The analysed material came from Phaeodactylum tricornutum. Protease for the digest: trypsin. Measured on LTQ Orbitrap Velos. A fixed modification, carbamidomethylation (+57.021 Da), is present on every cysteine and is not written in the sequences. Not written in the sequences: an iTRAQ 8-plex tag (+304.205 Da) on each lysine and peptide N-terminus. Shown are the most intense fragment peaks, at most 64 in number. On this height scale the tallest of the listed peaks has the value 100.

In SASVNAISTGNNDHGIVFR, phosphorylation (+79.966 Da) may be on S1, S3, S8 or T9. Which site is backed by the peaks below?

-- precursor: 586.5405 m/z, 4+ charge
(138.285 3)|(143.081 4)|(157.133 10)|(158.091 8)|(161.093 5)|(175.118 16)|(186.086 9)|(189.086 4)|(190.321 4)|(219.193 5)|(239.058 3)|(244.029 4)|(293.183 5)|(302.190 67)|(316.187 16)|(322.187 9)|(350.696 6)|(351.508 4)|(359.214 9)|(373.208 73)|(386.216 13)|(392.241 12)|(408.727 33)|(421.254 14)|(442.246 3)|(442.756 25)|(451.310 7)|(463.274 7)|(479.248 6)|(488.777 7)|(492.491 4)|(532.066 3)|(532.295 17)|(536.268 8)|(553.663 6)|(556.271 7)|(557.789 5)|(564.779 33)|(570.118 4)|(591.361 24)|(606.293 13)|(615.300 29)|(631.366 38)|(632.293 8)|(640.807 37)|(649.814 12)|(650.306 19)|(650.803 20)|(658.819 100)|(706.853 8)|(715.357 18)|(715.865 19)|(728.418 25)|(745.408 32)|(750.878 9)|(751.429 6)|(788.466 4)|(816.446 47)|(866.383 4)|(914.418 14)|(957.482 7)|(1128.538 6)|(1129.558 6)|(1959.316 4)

The modification lies on S3, hence SAS[Phospho]VNAISTGNNDHGIVFR. Judged by b1 at 392.241 and b2 at 463.274, the fit is to S3 and not to S1. Judged by y12++ at 658.819, y13++ at 715.357 and b6 at 914.418, the fit is to S3 and not to S8. When tested against y11++ at 615.300, y12++ at 658.819 and y13++ at 715.357, the placement at S3 holds and the placement at T9 does not.

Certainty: 99%
Fragment assignments:
175.12 → y1
322.19 → y2
421.25 → y3
591.36 → y5
728.42 → y6
957.48 → y8
479.25 → y8++
536.27 → y9++
1128.54 → y10
564.78 → y10++
615.30 → y11++
658.82 → y12++
715.36 → y13++
750.88 → y14++
392.24 → b1
463.27 → b2
914.42 → b6
158.09 → y1-NH3
556.27 → y10-NH3++
606.29 → y11-H2O++
649.81 → y12-H2O++
650.31 → y12-NH3++
706.85 → y13-NH3++
532.30 → b3-H3PO4
631.37 → b4-H3PO4
745.41 → b5-H3PO4
816.45 → b6-H3PO4
161.09 → int ST-CO
186.09 → int NA
189.09 → int ST
373.21 → int AIST
650.80 → y12-NH3++ isotope
715.87 → y13++ isotope